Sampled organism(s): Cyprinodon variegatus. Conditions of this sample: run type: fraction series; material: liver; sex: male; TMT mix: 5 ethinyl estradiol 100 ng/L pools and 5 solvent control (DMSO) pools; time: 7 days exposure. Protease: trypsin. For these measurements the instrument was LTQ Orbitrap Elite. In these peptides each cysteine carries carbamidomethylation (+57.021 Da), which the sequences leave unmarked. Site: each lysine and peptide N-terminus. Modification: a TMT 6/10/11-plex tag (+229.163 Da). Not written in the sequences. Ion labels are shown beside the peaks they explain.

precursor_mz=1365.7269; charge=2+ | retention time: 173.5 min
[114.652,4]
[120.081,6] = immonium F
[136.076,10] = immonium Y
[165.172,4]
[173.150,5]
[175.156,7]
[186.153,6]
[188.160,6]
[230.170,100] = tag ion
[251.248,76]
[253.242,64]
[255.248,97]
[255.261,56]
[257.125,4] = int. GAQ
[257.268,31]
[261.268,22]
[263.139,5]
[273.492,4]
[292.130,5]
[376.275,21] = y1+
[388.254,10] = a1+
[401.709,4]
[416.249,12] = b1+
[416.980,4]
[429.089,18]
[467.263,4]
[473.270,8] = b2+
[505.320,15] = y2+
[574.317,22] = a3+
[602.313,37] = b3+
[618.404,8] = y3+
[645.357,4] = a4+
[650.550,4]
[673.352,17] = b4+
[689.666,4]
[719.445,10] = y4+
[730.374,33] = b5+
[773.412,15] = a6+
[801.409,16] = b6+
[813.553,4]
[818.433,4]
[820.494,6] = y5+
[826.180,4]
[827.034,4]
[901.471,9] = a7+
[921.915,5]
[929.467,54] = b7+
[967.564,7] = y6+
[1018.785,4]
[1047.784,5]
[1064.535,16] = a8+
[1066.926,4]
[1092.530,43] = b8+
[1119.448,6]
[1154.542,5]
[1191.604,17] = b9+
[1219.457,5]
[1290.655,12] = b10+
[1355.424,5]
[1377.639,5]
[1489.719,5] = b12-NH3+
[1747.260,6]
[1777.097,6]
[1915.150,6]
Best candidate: WGEAGAQYVVESTGVFTTIEK
Estimated confidence: confident
Next best: none in contention
Molecular formula: C119[13C]8H194N26[15N]2O38
Theoretical neutral mass: 2729.4318 Da
Precursor mass error: +2.7 ppm
Share of listed intensity explained: 50%
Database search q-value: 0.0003
Neutral mass: 2729.439 Da